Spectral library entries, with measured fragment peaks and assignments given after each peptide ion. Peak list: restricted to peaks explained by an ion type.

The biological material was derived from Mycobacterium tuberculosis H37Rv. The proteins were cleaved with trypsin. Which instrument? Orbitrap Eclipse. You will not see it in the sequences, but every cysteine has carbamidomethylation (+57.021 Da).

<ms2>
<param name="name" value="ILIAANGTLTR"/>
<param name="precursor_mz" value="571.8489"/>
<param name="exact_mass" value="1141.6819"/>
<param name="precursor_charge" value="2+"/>
<masses>175.1189 199.1802 227.1753 547.3209 661.3660 732.3994 803.4385 916.5217</masses>
<heights>22.4 80.0 65.7 28.3 27.4 53.4 96.8 100.0</heights>
<annotation>"y1" "a2" "b2" "y5" "y6" "y7" "y8" "y9"</annotation>
</ms2>
Match probability: 0.99

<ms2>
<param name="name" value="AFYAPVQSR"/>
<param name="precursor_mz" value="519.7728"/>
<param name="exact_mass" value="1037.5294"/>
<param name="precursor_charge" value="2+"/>
<masses>120.0809 136.0757 175.1192 191.1180 197.1286 207.1130 219.1131 235.1079 262.1512 283.1443 293.6697 311.1397 382.1771 390.2106 489.2764 569.3060 586.3323 657.3693 820.4324</masses>
<heights>26.4 41.0 7.9 41.2 3.1 8.7 16.6 4.3 3.2 4.0 27.8 3.1 17.3 6.4 4.6 4.6 100.0 48.0 61.3</heights>
<annotation>"imm(F)" "imm(Y)" "y1" "a2" "int. PV" "int. YA-28" "b2" "int. YA" "y2" "int. FY-28" "y5^2" "int. FY" "b3" "y3" "y4" "y5-17" "y5" "y6" "y7"</annotation>
</ms2>
Match probability: 0.99

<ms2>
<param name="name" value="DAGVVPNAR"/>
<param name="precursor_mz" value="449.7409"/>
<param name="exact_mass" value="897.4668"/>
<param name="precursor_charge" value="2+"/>
<masses>158.0924 159.0768 175.1193 187.0718 244.0934 315.1677 343.1641 440.2261 457.2534 556.3215 655.3871 712.4109</masses>
<heights>8.0 22.1 100.0 9.2 22.2 7.5 7.8 8.4 48.0 39.5 6.0 21.1</heights>
<annotation>"y1-17" "a2" "y1" "b2" "b3" "a4" "b4" "y4-17" "y4" "y5" "y6" "y7"</annotation>
</ms2>
Match probability: 0.99